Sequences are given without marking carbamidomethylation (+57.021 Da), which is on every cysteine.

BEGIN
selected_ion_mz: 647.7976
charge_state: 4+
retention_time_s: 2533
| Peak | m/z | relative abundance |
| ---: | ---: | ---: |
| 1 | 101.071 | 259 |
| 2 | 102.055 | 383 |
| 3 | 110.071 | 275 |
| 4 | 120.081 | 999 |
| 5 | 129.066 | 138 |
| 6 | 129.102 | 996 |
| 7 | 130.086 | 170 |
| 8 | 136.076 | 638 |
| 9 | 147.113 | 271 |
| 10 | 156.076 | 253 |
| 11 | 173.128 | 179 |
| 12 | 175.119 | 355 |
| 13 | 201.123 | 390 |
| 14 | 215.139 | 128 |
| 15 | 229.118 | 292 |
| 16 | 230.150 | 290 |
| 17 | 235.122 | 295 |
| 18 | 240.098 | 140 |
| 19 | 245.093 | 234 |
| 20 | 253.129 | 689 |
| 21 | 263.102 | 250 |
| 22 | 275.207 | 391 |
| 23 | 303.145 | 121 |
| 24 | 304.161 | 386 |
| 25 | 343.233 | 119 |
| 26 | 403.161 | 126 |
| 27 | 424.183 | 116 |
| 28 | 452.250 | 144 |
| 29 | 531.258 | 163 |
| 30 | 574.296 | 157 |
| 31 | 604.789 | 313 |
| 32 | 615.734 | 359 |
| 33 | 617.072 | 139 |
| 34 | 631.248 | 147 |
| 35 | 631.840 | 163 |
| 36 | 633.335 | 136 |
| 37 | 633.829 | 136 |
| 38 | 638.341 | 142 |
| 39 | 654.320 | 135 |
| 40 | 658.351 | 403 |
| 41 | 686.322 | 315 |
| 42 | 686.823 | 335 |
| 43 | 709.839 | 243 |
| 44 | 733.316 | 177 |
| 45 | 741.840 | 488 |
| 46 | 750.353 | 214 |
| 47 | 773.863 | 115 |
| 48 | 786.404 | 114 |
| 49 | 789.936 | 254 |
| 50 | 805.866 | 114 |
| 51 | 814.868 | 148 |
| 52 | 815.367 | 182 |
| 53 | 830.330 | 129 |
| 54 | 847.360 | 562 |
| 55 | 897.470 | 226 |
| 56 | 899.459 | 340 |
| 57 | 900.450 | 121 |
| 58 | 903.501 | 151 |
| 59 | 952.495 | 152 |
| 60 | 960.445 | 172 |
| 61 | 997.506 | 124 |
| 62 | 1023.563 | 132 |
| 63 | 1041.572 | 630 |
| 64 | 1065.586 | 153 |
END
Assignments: y1 +K 147.113, y2 +K 275.207, y7 658.351, y8 +Q 786.404, y10^2 +M[Oxidation]Q 531.258, y11^2 +F 604.789, y12^2 +Y 686.322, y13^2 +Q 750.353, y14^2 +E 814.868, b2 +TK 230.150, b3 +I 343.233, b6 +DCD 733.316, b7 +N 847.360, b7^2 424.183, b8 +L 960.445, y1-H2O 129.102, y1-NH3 130.086, y10-CH4SO 997.506, y12-CH4SO^2 654.320, y13-NH3^2 741.840, y14-H2O^2 805.866, b7-NH3 830.330, immonium Q 101.071, immonium E 102.055, immonium F 120.081, immonium Y 136.076, y12^2 13C 686.823, y14^2 13C 815.367
First choice: TKIDCDNLEQYFM[Oxidation]QQGGGPDKK (0.99)
Precursor mass error: -2.7 ppm
Explained intensity: 51%
Backbone bonds with an ion: 13 of 21
Taxon: Mus musculus
Neutral mass: 2587.161 Da
Order not shown by the fragments: T1-K2, D4-D6, M13-Q14, G16-D20

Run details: The analysed material came from Mus musculus. Recorded for this sample: material: brain lysate; extract: RNA pulldown eluate (biotin elution). The protease used was trypsin. The peptides were measured on Q Exactive HF.